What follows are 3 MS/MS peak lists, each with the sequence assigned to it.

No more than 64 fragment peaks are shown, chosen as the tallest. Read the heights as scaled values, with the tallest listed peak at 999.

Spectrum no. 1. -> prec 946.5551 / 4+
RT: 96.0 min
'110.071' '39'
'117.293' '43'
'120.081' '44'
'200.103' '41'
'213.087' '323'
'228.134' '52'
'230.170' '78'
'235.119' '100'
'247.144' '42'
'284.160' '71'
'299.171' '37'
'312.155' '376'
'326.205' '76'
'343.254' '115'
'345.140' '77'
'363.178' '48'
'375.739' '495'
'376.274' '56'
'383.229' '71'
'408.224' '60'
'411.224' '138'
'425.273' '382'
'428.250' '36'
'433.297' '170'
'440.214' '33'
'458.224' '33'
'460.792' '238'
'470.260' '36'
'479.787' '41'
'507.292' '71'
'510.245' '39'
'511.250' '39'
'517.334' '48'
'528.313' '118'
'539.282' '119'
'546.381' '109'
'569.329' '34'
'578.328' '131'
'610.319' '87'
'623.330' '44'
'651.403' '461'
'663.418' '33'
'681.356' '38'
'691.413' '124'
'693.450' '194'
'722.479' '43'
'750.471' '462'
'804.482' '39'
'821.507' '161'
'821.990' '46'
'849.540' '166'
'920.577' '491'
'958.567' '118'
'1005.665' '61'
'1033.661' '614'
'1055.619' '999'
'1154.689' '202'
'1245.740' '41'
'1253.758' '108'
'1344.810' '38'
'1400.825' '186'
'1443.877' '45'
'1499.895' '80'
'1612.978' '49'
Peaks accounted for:
y(1)	376.27
y(2)	433.30
y(3)	546.38
y(4)	693.45
y(5)	821.51
y(6)	958.57
y(6)++	479.79
y(7)	1055.62
y(7)++	528.31
y(8)	1154.69
y(9)	1253.76
y(10)	1400.83
y(11)	1499.90
y(12)	1612.98
b(1)	343.25
b(4)	651.40
b(5)	750.47
b(6)	849.54
b(7)	920.58
b(8)	1033.66
b(10)	1245.74
b(11)	1344.81
b(12)	1443.88
y(5)-NH3	804.48
y(8)-NH3++	569.33
a(5)	722.48
a(8)	1005.67
int. QA	200.10
int. PD	213.09
int. VQ	228.13
int. PH	235.12
int. VF	247.14
int. VQA	299.17
int. PDV	312.16
int. TGAD	345.14
int. PHQ	363.18
int. PPNV	408.22
int. PDVV	411.22
int. PPNVV	507.29
int. PHQF	510.25
int. PDVVQ	539.28
int. PPNVVA	578.33
int. PDVVQA	610.32
int. PHQFI	623.33
imm(H)	110.07
imm(F)	120.08
intact tag	230.17
Assignment: [TMT6plex]-LPPNVVAIPDVVQAATGADILVFVVPHQFIGK[TMT6plex], probability 0.99
Modified residues: a TMT 6/10/11-plex tag on the N-terminus and a TMT 6/10/11-plex tag on K32 | Elemental formula: C173[13C]8H290N40[15N]2O45 | Calculated mass: 3782.1904 Da | Precursor mass error: +0.2 ppm | Protein's organism: Mus musculus | Observed mass: 3782.191 Da | Order not shown by the fragments: P2-N4, P9-D10, Q13-I20

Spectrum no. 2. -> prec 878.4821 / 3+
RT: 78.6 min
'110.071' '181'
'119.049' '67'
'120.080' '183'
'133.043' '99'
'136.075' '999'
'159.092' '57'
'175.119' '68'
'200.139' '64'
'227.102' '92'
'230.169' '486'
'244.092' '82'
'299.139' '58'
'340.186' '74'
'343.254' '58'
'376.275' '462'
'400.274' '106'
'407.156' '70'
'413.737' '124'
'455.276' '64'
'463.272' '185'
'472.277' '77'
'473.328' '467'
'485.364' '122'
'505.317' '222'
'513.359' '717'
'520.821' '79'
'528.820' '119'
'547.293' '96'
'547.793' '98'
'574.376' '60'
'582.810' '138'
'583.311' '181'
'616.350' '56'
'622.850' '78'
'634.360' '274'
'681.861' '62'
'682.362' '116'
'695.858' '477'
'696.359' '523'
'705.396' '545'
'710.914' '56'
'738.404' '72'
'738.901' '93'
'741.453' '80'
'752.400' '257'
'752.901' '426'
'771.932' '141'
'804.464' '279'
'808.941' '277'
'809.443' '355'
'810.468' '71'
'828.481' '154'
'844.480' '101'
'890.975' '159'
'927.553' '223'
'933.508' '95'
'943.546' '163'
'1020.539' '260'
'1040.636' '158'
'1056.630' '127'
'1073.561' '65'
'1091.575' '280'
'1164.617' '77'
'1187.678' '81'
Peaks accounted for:
y(1)	376.28
y(2)	505.32
y(3)	634.36
y(4)	705.40
y(5)	804.46
y(6)	933.51
y(7)	1020.54
y(8)	1091.58
b(1)	343.25
b(2)	400.27
b(3)	513.36
b(5)	741.45
b(6)	828.48
b(7)	927.55
b(8)	1040.64
b(9)	1187.68
y(3)-H2O	616.35
y(8)-H2O	1073.56
b(6)-H2O	810.47
a(3)	485.36
intact tag	230.17
Assignment: [TMT6plex]-LGIPMSVLM[Oxidation]GANIASEVAEEK[TMT6plex], probability 0.95
Modified residues: a TMT 6/10/11-plex tag on the N-terminus, oxidation on M9 and a TMT 6/10/11-plex tag on K21 | Elemental formula: C109[13C]8H199N25[15N]2O36S2 | Calculated mass: 2632.4222 Da | Precursor mass error: +0.9 ppm | Protein's organism: Mus musculus | Observed mass: 2632.424 Da | Order not shown by the fragments: P4-M5, G10-I13

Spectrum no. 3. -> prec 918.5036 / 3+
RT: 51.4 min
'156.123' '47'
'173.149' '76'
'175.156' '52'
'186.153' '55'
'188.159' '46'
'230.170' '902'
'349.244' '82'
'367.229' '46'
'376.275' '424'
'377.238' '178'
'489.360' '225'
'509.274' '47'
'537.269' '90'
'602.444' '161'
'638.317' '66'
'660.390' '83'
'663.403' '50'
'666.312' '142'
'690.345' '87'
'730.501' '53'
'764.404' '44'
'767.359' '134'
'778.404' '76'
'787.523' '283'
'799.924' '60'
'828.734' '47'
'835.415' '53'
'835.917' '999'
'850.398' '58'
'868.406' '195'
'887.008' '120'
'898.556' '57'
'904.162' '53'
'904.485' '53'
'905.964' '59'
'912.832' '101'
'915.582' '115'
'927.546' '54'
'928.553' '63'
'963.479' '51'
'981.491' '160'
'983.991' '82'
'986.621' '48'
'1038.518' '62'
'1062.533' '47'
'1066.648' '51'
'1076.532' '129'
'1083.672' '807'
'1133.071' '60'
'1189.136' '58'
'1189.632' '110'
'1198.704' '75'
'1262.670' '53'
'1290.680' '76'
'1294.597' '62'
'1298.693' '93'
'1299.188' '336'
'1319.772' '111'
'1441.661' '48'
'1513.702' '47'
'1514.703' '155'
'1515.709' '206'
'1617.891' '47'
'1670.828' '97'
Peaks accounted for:
y(1)	376.28
y(2)	489.36
y(3)	602.44
y(4)	730.50
y(5)	787.52
y(6)	915.58
y(7)	986.62
y(8)	1083.67
y(9)	1198.70
y(12)++	887.01
y(17)++	1189.14
b(1)	377.24
b(2)	537.27
b(3)	666.31
b(4)	767.36
b(5)	868.41
b(6)	981.49
b(7)	1038.52
b(9)++	778.40
b(10)	1670.83
b(10)++	835.92
b(13)++	983.99
b(15)++	1076.53
b(16)++	1133.07
y(6)-NH3	898.56
y(8)-NH3	1066.65
b(5)-H2O	850.40
b(6)-H2O	963.48
a(1)	349.24
a(2)	509.27
a(3)	638.32
precursor-NH3+++	912.83
int. GC[Carbamidomethyl]K[TMT6plex]D	690.35
intact tag	230.17
y(17)++ isotope	1189.63
Assignment: [TMT6plex]-FC[Carbamidomethyl]ETTIGC[Carbamidomethyl]K[TMT6plex]DPAQGQLLK[TMT6plex], probability 0.99
Modified residues: a TMT 6/10/11-plex tag on the N-terminus, carbamidomethylation on C2, carbamidomethylation on C8, a TMT 6/10/11-plex tag on K9 and a TMT 6/10/11-plex tag on K18 | Elemental formula: C112[13C]12H204N27[15N]3O35S2 | Calculated mass: 2752.4860 Da | Precursor mass error: +1.1 ppm | Protein's organism: Mus musculus | Observed mass: 2752.489 Da | Order not shown by the fragments: C8-K9

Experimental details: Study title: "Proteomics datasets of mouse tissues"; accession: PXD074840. The material is from Mus musculus. Sample conditions: strain: C57BL/6N; sex: male and female mixed in TMT set. Cleaved with trypsin. Which instrument and fragmentation? Orbitrap Exploris 240 and HCD.